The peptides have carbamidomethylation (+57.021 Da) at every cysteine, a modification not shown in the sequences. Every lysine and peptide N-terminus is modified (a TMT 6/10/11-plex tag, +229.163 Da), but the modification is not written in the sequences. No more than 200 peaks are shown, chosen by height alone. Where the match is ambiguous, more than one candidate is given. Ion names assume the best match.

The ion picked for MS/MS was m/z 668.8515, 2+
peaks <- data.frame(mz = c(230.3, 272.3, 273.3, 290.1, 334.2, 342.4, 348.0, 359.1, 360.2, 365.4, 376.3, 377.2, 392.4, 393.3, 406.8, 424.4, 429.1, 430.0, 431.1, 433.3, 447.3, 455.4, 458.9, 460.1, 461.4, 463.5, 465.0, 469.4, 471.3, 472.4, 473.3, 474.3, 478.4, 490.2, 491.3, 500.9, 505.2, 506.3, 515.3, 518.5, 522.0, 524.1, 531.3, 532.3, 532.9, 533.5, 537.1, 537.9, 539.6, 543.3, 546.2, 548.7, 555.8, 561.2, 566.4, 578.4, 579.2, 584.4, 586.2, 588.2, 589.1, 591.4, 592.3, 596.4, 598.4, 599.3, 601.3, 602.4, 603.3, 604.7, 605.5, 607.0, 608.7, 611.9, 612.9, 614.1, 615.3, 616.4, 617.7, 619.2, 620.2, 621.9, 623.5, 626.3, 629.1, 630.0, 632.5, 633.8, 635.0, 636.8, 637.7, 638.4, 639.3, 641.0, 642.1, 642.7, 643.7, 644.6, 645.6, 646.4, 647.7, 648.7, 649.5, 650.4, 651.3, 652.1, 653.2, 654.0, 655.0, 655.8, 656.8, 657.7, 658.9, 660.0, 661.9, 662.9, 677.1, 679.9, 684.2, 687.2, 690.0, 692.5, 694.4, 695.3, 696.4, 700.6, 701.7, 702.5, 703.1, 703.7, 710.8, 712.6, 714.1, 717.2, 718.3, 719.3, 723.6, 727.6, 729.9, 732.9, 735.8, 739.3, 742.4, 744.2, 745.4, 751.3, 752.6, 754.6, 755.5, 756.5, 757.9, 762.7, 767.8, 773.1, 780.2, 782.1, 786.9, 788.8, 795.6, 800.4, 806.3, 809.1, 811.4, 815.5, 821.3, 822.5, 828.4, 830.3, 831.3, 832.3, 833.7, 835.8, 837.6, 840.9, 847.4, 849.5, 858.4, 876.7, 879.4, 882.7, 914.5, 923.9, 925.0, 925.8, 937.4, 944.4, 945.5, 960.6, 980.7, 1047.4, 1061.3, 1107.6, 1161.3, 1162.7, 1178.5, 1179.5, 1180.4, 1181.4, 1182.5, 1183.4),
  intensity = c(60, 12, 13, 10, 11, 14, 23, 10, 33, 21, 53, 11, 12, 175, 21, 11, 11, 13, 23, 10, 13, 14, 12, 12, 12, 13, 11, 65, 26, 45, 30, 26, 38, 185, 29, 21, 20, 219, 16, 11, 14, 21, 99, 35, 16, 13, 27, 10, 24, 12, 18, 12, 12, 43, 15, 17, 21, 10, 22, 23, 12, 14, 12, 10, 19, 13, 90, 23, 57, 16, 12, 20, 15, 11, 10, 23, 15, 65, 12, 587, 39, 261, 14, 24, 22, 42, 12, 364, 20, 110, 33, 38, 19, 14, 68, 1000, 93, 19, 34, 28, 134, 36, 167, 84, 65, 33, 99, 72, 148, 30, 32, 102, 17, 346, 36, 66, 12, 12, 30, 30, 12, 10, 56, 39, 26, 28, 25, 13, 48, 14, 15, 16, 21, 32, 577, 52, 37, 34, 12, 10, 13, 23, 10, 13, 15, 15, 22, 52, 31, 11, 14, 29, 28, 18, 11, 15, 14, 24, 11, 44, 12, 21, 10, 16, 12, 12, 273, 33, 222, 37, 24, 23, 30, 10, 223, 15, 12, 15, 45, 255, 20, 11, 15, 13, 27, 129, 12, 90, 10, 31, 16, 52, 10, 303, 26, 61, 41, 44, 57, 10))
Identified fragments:
ion	m/z
y4	490.2
y5	619.2
y7	831.3
y8	944.4
b1	393.3
b2	506.3
b3	603.3
b4	718.3
b5	847.4
b6	960.6
b7	1047.4
b8	1162.7
y5-H2O	601.3
a2	478.4
parent-H2O++	660.0
y4 13C	491.3
y5 13C	620.2
b4 13C	719.3
y7 13C	832.3
y8 13C	945.5
Peptide: YLPDELSDR, very strong
Modifications: only the fixed ones
Precursor error: +0.8 ppm
Share of listed intensity explained: 33%
Backbone bonds with an ion: 8 of 8
From protein: LON peptidase N-terminal domain and ring finger 2 (Lonrf2, F6ZE64)
Residues: 512-520
Protein's organism: Mus musculus
Stretches of unproven order: none

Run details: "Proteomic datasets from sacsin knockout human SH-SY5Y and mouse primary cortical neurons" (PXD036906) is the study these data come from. The sample was obtained from Mus musculus. Protease: trypsin. Spectra were acquired by CID fragmentation. Fragments were measured at unit resolution, so match them within 0.5 m/z.